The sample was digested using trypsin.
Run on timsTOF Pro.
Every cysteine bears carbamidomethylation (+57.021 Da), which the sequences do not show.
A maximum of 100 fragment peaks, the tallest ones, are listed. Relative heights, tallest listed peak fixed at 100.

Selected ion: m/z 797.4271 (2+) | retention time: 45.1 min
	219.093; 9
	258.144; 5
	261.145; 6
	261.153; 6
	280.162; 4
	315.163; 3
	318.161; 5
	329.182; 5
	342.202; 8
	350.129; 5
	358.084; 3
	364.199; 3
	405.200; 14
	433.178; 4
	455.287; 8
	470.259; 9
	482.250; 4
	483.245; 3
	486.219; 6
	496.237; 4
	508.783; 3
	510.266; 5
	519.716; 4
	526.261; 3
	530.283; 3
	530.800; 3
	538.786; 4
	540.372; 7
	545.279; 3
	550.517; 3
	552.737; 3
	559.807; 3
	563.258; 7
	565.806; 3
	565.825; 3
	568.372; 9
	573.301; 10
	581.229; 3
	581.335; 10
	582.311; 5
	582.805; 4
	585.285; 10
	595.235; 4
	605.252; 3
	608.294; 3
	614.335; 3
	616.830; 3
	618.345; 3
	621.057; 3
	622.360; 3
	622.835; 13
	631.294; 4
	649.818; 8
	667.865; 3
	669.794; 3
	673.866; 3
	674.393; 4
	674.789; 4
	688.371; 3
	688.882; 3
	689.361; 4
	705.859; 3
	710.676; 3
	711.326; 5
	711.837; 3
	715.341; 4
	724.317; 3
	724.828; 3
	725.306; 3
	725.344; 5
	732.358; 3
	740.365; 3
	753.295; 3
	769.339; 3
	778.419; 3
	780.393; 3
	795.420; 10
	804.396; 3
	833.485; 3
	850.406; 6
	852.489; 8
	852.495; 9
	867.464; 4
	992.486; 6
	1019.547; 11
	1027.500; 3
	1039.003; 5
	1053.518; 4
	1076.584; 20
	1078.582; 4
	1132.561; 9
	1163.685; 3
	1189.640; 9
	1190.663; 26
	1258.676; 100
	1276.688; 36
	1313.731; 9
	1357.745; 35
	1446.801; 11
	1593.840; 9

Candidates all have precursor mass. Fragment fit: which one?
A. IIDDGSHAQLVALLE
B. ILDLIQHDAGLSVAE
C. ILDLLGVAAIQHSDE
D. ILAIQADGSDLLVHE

Answer: B

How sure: secure, 99%
Annotated peaks:
* 219.093 = y2
* 258.144 = internal-GLS
* 318.161 = y3
* 329.182 = internal-AGLS
* 342.202 = b3
* 405.200 = y4
* 455.287 = b4
* 470.259 = internal-DLIQ
* 530.283 = b10-NH3(2+)
* 538.786 = b10(2+)
* 540.372 = a5
* 568.372 = b5
* 688.371 = b13(2+)
* 732.358 = y14-NH3(2+)
* 833.485 = b7
* 1019.547 = b9
* 1076.584 = b10
* 1189.640 = b11
* 1258.676 = b12-H2O
* 1276.688 = b12
* 1357.745 = b13-H2O
* 1446.801 = b14
* 1593.840 = p